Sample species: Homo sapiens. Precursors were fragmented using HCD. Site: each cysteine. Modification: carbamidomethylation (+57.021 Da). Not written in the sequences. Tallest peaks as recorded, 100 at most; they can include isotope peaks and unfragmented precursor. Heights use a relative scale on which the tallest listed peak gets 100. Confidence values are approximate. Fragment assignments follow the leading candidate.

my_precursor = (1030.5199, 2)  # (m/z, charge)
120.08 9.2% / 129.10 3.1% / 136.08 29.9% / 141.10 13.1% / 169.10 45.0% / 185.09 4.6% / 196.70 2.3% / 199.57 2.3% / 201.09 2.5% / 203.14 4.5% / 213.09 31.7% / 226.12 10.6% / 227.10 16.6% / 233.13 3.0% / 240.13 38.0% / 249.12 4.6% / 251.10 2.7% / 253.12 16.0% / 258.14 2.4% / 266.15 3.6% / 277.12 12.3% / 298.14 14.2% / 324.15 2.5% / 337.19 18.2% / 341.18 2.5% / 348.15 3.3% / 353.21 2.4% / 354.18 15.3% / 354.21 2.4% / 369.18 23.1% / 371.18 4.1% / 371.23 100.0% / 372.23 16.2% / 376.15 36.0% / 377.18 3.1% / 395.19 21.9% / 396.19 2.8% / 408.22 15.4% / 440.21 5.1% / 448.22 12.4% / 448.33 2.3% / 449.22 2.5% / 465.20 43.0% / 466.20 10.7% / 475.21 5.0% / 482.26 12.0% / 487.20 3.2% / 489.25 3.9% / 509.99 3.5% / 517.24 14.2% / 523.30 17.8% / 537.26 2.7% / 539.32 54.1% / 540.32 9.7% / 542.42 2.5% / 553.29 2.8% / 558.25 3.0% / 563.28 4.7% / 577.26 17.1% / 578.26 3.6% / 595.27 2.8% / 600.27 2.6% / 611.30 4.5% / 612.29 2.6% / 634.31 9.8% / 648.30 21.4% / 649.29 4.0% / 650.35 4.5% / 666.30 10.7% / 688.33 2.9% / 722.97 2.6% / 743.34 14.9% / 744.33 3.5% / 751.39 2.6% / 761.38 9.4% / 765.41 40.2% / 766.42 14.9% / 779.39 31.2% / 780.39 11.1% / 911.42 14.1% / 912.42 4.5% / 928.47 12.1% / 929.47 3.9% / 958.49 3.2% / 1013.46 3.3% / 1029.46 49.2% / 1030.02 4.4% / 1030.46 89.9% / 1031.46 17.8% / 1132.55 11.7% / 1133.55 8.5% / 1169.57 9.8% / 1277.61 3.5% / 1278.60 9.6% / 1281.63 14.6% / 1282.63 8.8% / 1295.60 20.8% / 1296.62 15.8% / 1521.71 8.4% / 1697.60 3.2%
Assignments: 203.14 -> y(2)+ +AL, 371.23 -> y(4)+ +PA, 539.32 -> y(6)+ +PA, 765.41 -> y(8)+ +PE, 928.47 -> y(9)+ +Y, 1281.63 -> y(12)+ +PQQ, 227.10 -> b(2)+ +EP, 298.14 -> b(3)+ +A, 395.19 -> b(4)+ +P, 595.27 -> b(6)+ +AE, 666.30 -> b(7)+ +A, 779.39 -> b(8)+ +L, 1132.55 -> b(11)+ +PQQ, 1295.60 -> b(12)+ +Y, 1521.71 -> b(14)+ +PE, 353.21 -> y(4)-H2O+, 650.35 -> y(7)-H2O+, 377.18 -> b(4)-H2O+, 448.22 -> b(5)-H2O+, 577.26 -> b(6)-H2O+, 648.30 -> b(7)-H2O+, 761.38 -> b(8)-H2O+, 1277.61 -> b(12)-H2O+, 1278.60 -> b(12)-NH3+, 751.39 -> a(8)+, 141.10 -> int PA-CO, 169.10 -> int PA, 201.09 -> int AE, 226.12 -> int PQ, 240.13 -> int APA, 266.15 -> int PAP, 324.15 -> int PEP, 337.19 -> int PAPA, 354.18 -> int PQQ, 369.18 -> int APAE, 408.22 -> int PAPAA, 482.26 -> int PAEAL, 517.24 -> int PQQY, 537.26 -> int PAPAEA, 563.28 -> int PEPAPA, 136.08 -> imm(Y), 372.23 -> y(4)+ iso1, 396.19 -> b(4)+ iso1, 449.22 -> b(5)-H2O+ iso1, 540.32 -> y(6)+ iso1, 578.26 -> b(6)-H2O+ iso1, 649.29 -> b(7)-H2O+ iso1, 766.42 -> y(8)+ iso1, 780.39 -> b(8)+ iso1, 929.47 -> y(9)+ iso1, 1133.55 -> b(11)+ iso1, 1282.63 -> y(12)+ iso1
ID: EPAPAEALPQQYPEPAPAAL [secure, 99%]
Modifications: none; Elemental formula: C94H142N22O30; Precursor error: -0.5 ppm; Protein's organism: Homo sapiens; Measured neutral mass: 2059.025 Da; Order not shown by the fragments: E1-P2, A5-E6, P9-Q11, P13-E14, P15-A16, P17-A18, A19-L20